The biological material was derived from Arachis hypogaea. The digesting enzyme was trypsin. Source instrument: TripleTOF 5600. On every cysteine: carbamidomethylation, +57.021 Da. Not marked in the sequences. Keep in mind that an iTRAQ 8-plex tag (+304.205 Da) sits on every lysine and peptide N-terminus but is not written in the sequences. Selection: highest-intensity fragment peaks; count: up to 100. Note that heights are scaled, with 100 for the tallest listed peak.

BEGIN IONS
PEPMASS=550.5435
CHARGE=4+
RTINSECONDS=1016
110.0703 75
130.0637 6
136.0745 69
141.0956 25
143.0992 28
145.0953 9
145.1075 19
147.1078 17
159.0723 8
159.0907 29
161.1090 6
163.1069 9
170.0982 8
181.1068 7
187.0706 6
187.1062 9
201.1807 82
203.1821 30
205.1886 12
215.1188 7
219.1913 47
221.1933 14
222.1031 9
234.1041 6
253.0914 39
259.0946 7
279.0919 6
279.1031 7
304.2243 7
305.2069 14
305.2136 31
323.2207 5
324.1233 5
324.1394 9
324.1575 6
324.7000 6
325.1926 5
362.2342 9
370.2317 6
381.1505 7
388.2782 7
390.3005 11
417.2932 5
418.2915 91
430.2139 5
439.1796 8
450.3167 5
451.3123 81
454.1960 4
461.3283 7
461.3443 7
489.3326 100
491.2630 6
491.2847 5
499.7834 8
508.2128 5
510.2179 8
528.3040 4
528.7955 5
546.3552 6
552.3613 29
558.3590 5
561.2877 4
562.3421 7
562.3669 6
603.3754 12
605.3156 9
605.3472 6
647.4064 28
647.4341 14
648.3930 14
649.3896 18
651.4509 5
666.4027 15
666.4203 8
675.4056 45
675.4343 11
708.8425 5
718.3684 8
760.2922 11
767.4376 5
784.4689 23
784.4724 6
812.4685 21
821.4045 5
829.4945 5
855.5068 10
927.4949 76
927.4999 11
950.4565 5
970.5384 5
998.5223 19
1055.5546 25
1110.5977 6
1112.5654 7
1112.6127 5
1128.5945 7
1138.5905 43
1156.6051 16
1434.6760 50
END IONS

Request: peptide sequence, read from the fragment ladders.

Given a precursor m/z of 550.5435 and a charge of 4+, the neutral mass equals 2198.145 Da.

y series from the C-terminal end, starting value H2O + H+ (19.018):
y1 451.3123: +432.2945 = K(+304.21)
y2 552.3613: +101.0490 = T
y3 666.4027: +114.0414 = N
Subtracting the last y ion from MH+: 1532.75 = a gap of unknown composition

b ions: N-terminus first, starting mass one proton (1.007):
b1 418.2915: +417.2842 = L/I with the terminal +304.21
b2 489.3326: +71.0411 = A
b3 675.4056: +186.0730 = W
b4 812.4685: +137.0629 = H
b5 927.4999: +115.0314 = D
b6 998.5223: +71.0224 = A
b7 1055.5546: +57.0323 = G
b8 1156.6051: +101.0505 = T
b10 1434.6760: +278.0709 = a gap that fits D + Y, or M + M(+15.99) (order open)

The complement of y 666.4027 lies 99.08 from b 1434.6760: V

Combined: LAWHDAGT(278.0709 Da)VNTK. These steps give only the mass of each gap. L is written for L/I.

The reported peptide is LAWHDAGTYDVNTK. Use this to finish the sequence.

YD weighs 278.090, for the gap of 278.0709.
Peptide mass: 2198.158 Da (calculated).

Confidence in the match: 0.99
Interpreted peaks: 110.0703 H immonium, 136.0745 Y immonium, 159.0907 W immonium, 187.0706 int(DA), 253.0914 int(HD), 324.7000 y3-H2O^2, 325.1926 y3-NH3^2, 381.1505 int(HDAG), 390.3005 a1, 418.2915 b1, 451.3123 y1, 461.3443 a2, 489.3326 b2, 552.3613 y2, 647.4064 a3, 648.3930 y3-H2O, 649.3896 y3-NH3, 666.4027 y3, 675.4056 b3, 708.8425 b10-H2O^2, 784.4689 a4, 812.4685 b4, 927.4999 b5, 970.5384 a6, 998.5223 b6, 1055.5546 b7, 1128.5945 a8, 1138.5905 b8-H2O, 1156.6051 b8, 1434.6760 b10